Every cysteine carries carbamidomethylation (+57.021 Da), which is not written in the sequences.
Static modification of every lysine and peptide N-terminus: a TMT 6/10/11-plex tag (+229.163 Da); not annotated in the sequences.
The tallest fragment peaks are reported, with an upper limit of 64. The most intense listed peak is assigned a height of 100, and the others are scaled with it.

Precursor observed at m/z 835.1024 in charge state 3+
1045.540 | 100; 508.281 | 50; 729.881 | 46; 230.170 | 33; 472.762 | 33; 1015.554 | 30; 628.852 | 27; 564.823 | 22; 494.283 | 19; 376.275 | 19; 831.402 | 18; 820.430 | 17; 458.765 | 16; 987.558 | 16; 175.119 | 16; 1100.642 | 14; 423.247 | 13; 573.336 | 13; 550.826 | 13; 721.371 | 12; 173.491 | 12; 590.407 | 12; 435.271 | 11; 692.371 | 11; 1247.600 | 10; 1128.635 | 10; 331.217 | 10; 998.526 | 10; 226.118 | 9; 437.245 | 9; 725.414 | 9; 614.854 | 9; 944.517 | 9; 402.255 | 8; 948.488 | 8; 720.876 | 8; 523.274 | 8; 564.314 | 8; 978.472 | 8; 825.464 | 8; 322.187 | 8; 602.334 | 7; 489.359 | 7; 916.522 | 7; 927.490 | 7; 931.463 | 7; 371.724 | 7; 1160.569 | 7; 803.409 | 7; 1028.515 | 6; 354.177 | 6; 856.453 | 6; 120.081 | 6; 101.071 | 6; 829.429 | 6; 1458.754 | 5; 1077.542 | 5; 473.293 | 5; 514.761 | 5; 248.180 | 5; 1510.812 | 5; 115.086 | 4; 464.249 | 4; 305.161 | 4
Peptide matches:
1. IRENMAALQSDPQQQELFR - 99%
Chemical formula: C104[13C]4H176N31[15N]O34S | Error: +0.1 ppm | Cleavages seen: 15 of 18 | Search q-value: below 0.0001 | Protein match: Very long-chain specific acyl-CoA dehydrogenase, mitochondrial (ACADVL, A0A0B8RTA8) | Neutral mass: 2502.285 Da | Order not shown by the fragments: I1-N4
Identified fragments: 175.119: y(1), 322.187: y(2), 435.271: y(3), 564.314: y(4), 692.371: y(5), 820.430: y(6), 948.488: y(7), 1045.540: y(8), 523.274: y(8)^2+, 1160.569: y(9), 1247.600: y(10), 371.724: b(4)^2+, 437.245: b(5)^2+, 944.517: b(6), 472.762: b(6)^2+, 1015.554: b(7), 508.281: b(7)^2+, 1128.635: b(8), 564.823: b(8)^2+, 628.852: b(9)^2+, 1458.754: b(11), 729.881: b(11)^2+, 305.161: y(2)-17, 803.409: y(6)-17, 931.463: y(7)-17, 1028.515: y(8)-17, 514.761: y(8)-17^2+, 725.414: b(4)-17, 856.453: b(5)-17, 927.490: b(6)-17, 464.249: b(6)-17^2+, 998.526: b(7)-17, 720.876: b(11)-18^2+, 721.371: b(11)-17^2+, 916.522: a(6), 987.558: a(7), 1100.642: a(8), 829.429: p-17^3+, 226.118: int PQ, 354.177: int PQQ, 101.071: Imm-Q, 120.081: Imm-F, 230.170: whole tag
Further peaks fit a co-eluting peptide: TAAENDFVTLK (2+, m/z 833.97): 376.275: y(1), 402.255: b(2), 473.293: b(3), 489.359: y(2), 590.407: y(3), 602.334: b(4), 831.402: b(6), 978.472: b(7), 1077.542: b(8)

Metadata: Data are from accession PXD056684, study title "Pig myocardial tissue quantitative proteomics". Sample source (organism): Sus scrofa domesticus. Sample conditions: strain: Large White; material: myocardial tissue. Proteins were subjected to digestion with trypsin. Mass spectrometer Orbitrap Fusion, fragmentation HCD.